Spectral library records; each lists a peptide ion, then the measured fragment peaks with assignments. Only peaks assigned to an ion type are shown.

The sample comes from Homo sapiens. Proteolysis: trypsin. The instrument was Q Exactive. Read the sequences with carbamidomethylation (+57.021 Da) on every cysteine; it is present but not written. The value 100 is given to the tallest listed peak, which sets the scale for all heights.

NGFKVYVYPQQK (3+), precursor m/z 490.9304
120.081;2.16 "F immonium"
129.102;5.14 "y(1)-H2O"
136.076;20.44 "Y immonium"
226.119;7.10 "internal PQ"
235.144;2.31 "internal VY-CO"
258.145;6.78 "y(2)-NH3"
263.139;2.49 "internal VY"
275.171;7.07 "y(2)"
319.140;6.09 "b(3)"
354.178;9.65 "internal PQQ"
386.203;9.95 "y(3)-NH3"
389.183;1.39 "internal YPQ"
391.236;1.45 "internal KVY"
403.230;4.29 "y(3)"
430.209;7.88 "b(4)-NH3"
432.262;2.68 "internal GFKV"
447.235;3.69 "b(4)"
483.258;5.88 "y(4)-NH3"
500.283;100.00 "y(4)"
528.289;12.77 "b(5)-H2O"
529.277;8.01 "b(5)-NH3"
546.305;15.26 "b(5)"
663.347;37.57 "y(5)"
681.375;6.09 "a(6)"
692.344;10.86 "b(6)-NH3"
709.367;35.98 "b(6)"
762.416;8.97 "y(6)"
791.411;5.47 "b(7)-NH3"
808.436;22.72 "b(7)"
925.481;11.12 "y(7)"
Confidence in the match: very high